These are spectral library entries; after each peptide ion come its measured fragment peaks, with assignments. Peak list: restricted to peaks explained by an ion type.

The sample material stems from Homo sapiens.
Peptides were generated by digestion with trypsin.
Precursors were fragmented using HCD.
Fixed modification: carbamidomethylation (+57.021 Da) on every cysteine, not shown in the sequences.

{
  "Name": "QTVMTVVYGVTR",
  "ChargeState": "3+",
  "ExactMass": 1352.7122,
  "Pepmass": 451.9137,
  "mass_to_charge": [136.076, 158.093, 173.129, 175.120, 183.113, 193.098, 201.124, 212.104, 213.088, 215.086, 221.093, 230.114, 233.096, 235.145, 240.135, 258.147, 259.141, 263.138, 276.168, 298.164, 311.172, 314.154, 320.161, 329.183, 332.164, 358.210, 375.237, 432.258, 442.210, 460.222, 543.261, 561.268, 578.295, 595.322, 642.331, 660.344, 694.391, 741.399, 793.453],
  "i": [52, 4, 7, 22, 2, 2, 8, 7, 5, 6, 5, 6, 2, 7, 1, 2, 13, 2, 7, 6, 11, 8, 3, 6, 3, 2, 10, 88, 2, 4, 15, 7, 5, 100, 13, 4, 22, 3, 2],
  "label": ["imm Y", "y1-17", "int TV-28", "y1", "int TV-18", "int YG-28", "int TV", "b2-18", "b2-17", "int MT-18", "int YG", "b2", "int MT", "int VY-28", "int GVT-18", "int GVT", "y2-17", "int VY", "y2", "y5^2+", "b3-18", "int TVM-18", "int VYG", "b3", "int TVM", "y3-17", "y3", "y4", "b4-18", "b4", "b5-18", "b5", "y5-17", "y5", "b6-18", "b6", "y6", "b7-18", "y7"]
}
Reliability: 99%

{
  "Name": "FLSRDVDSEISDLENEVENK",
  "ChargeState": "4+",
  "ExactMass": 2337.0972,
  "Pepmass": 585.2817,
  "mass_to_charge": [102.055, 120.081, 129.102, 130.086, 147.113, 175.071, 183.113, 199.071, 201.123, 203.066, 215.139, 216.098, 217.082, 226.082, 229.118, 233.165, 243.134, 243.145, 244.092, 244.129, 298.139, 316.149, 343.162, 372.187, 373.171, 390.198, 445.193, 451.722, 472.203, 489.267, 516.242, 525.249, 600.299, 618.309, 715.325, 732.351, 833.414, 843.385, 844.368, 861.394, 902.430, 920.445, 1021.494, 1022.496, 1031.477, 1049.488, 1162.570, 1364.631, 1365.631],
  "i": [57, 90, 34, 7, 13, 4, 7, 6, 31, 4, 4, 4, 16, 16, 15, 33, 5, 3, 18, 13, 14, 6, 9, 30, 4, 18, 4, 4, 3, 34, 5, 3, 3, 12, 4, 32, 38, 4, 6, 7, 13, 12, 12, 12, 5, 100, 7, 14, 16],
  "label": ["imm E", "imm F", "y1-18", "y1-17", "y1", "int DS-28", "int LS-18", "int SE-18", "int LS", "int DS", "int EI-28", "int EN-28", "int SE", "int EN-18", "int DL", "a2", "int EI", "y2-18", "int EN", "y2-17", "int ISD-18", "int ISD", "int NEV", "y3-18", "y3-17", "y3", "int DSEI", "b8-18^2+", "int DLEN", "y4", "b9-18^2+", "b9^2+", "y5-18", "y5", "y6-17", "y6", "b7", "y7-18", "y7-17", "y7", "b8-18", "b8", "a9", "a9 isotope", "b9-18", "b9", "b10", "b12", "b12 isotope"]
}
Reliability: 99%

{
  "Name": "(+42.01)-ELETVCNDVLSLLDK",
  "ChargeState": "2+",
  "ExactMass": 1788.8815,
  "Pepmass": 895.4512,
  "mass_to_charge": [130.086, 133.043, 144.066, 147.113, 257.150, 262.140, 267.134, 285.145, 296.197, 314.206, 329.144, 375.224, 390.108, 396.177, 414.187, 415.219, 442.229, 488.307, 489.176, 497.225, 515.235, 575.340, 688.424, 787.494, 902.520, 1016.568, 1017.571, 1176.595, 1376.706],
  "i": [5, 9, 40, 22, 100, 28, 36, 53, 8, 5, 10, 16, 38, 9, 20, 4, 5, 13, 29, 21, 5, 44, 22, 7, 5, 7, 8, 31, 14],
  "label": ["y1-17", "imm C(cam)", "a1", "y1", "a2", "y2", "b2-18", "b2", "int LSL-18", "int LSL", "int NDV", "y3", "int CND", "b3-18", "b3", "int DVLS", "int NDVL", "y4", "int VCND", "b4-18", "b4", "y5", "y6", "y7", "y8", "y9", "y9 isotope", "y10", "y12"]
}
Reliability: 99%

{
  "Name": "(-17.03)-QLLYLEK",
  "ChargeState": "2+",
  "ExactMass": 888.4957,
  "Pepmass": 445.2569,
  "mass_to_charge": [129.103, 130.087, 136.076, 147.113, 197.129, 215.140, 225.124, 243.135, 249.161, 258.146, 276.156, 277.156, 310.214, 338.208, 389.241, 406.199, 473.278, 501.272, 534.293, 552.305, 665.390],
  "i": [12, 11, 70, 28, 24, 5, 7, 6, 19, 32, 32, 17, 9, 23, 89, 5, 6, 8, 4, 100, 22],
  "label": ["y1-18", "y1-17", "imm Y", "y1", "a2", "int LE-28", "b2", "int LE", "int LY-28", "y2-18", "y2", "int LY", "a3", "b3", "y3", "int YLE", "a4", "b4", "y4-18", "y4", "y5"]
}
Reliability: 99%

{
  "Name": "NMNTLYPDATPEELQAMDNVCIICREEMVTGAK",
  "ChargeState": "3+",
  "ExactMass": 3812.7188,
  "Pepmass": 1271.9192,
  "mass_to_charge": [136.076, 198.087, 213.087, 215.139, 216.098, 218.096, 229.064, 246.091, 284.126, 311.172, 329.127, 329.183, 347.138, 356.145, 360.133, 376.220, 443.170, 444.163, 460.222, 461.181, 475.288, 492.246, 546.271, 556.255, 557.246, 574.265, 606.320, 709.329, 719.316, 720.305, 737.329, 1048.983, 1104.477, 1169.545, 1170.052, 1180.539, 1293.620, 1338.609, 1347.130, 1347.613, 1397.657, 1433.169, 1490.673, 1491.178, 1530.176, 1530.681, 1539.191, 1566.744, 1612.219, 1612.707, 1620.721, 1677.262, 1677.754, 1727.785, 1779.854],
  "i": [3, 2, 3, 3, 10, 9, 2, 26, 4, 7, 3, 8, 4, 3, 10, 9, 24, 8, 1, 28, 3, 4, 8, 31, 16, 26, 4, 4, 15, 30, 25, 3, 2, 2, 4, 3, 3, 3, 28, 38, 9, 12, 4, 8, 4, 12, 100, 2, 2, 7, 26, 4, 10, 3, 7],
  "label": ["imm Y", "int NT-18", "int PD", "int TL", "int NT", "a2", "b2-17", "b2", "int PDA", "int NTL-18", "int MNT-18", "int NTL", "int MNT", "int PEE", "b3", "y4", "b4-18", "b4-17", "int MNTL", "b4", "y5", "int NTLY", "a5", "b5-18", "b5-17", "b5", "y6", "a6", "b6-18", "b6-17", "b6", "y18^2+", "b10-17", "y20^2+", "y20^2+ isotope", "y10", "y11", "y23-17^2+", "y23^2+", "b12", "y24^2+", "y25^2+", "y26^2+", "y26^2+ isotope", "y27-18^2+", "y27-17^2+", "y27^2+", "y13", "y28-17^2+", "y28-17^2+ isotope", "y28^2+", "y29^2+", "y29^2+ isotope", "y30^2+", "y15"]
}
Reliability: 99%